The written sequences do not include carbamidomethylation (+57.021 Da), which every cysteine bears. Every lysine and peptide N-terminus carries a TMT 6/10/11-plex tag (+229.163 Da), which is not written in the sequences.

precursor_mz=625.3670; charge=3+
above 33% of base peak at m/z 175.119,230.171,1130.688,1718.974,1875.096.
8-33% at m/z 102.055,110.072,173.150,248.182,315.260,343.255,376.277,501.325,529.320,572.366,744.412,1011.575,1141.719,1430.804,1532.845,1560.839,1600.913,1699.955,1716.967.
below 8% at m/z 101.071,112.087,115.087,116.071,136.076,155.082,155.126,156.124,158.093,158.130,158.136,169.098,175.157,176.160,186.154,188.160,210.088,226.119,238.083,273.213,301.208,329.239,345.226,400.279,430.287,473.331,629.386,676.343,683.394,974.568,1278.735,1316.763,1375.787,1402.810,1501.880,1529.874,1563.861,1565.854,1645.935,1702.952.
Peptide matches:
- LSAQDSQKNVAVR 99%
Molecular formula: C74[13C]8H142N22[15N]2O25
Explained intensity: 40%
Cleavages seen: 10 of 12
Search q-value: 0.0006
From protein: Very large A-kinase anchor protein (CRYBG3, Q68DQ2)
Location: 513-525
Species: Homo sapiens
Precursor neutral mass: 1873.079 Da
Stretches of unproven order: S6-K8
Marked peaks: immonium Q = 101.071, immonium R-NH3 = 112.087, y1-NH3 = 158.093, y1 = 175.119, whole tag = 230.171, a1 = 315.260, b1 = 343.255, y3 = 345.226, b2 = 430.287, a3 = 473.331, b3 = 501.325, b4 = 629.386, b5 = 744.412, y8 = 1130.688, b8 = 1316.763, a9 = 1402.810, b9 = 1430.804, a10 = 1501.880, b10 = 1529.874, b11 = 1600.913

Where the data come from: Material from Homo sapiens was analysed. Conditions of this sample: strain: iPSC line with NKX2-1 GFP and SFTPC tdTomato reporters; material: iPSC-derived alveolar epithelial type 2 cells; genotype: doxycycline-inducible KRAS G12D in AAVS1; extract: whole proteome; tmt mix: doxycycline vs vehicle. For digestion, trypsin was used. The experiment used Q Exactive HF-X as its mass spectrometer. Processing: isotope clusters collapsed and converted to charge 1; other peaks left as measured.